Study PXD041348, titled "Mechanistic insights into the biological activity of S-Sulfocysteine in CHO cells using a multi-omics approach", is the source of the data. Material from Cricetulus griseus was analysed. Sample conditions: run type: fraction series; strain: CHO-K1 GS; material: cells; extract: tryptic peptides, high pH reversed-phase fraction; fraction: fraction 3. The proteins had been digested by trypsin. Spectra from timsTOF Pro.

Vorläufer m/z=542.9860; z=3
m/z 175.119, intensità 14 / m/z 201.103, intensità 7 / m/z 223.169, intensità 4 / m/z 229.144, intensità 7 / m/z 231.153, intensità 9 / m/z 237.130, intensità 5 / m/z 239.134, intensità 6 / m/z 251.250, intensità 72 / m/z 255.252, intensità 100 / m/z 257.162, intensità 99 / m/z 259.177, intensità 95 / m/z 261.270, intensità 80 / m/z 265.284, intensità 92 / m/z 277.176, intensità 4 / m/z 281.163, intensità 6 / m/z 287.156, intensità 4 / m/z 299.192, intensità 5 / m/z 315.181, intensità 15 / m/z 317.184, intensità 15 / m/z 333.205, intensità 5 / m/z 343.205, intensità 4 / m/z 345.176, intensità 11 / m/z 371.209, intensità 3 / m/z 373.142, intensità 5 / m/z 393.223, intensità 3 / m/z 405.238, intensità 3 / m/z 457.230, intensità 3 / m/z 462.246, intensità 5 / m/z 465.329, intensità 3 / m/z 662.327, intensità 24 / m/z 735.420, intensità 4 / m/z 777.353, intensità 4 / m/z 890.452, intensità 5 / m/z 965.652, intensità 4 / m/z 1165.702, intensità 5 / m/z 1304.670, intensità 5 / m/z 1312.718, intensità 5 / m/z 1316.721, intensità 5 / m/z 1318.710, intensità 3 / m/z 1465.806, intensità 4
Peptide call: (+304.21)-K(+304.21)IDAEMVGR, probability 0.90
Modifications: a TMTpro tag on the N-terminus and a TMTpro tag on K1
Error: -3.6 ppm
Bond coverage: 4 of 8
Organism: Cricetulus griseus
Measured neutral mass: 1625.936 Da
Order not fixed by the main ion series: K1-I2, A4-E5, M6-G8
Annotated peaks: [(662.327, "y6"), (175.119, "y1"), (1165.702, "b5"), (462.246, "y4"), (777.353, "y7")]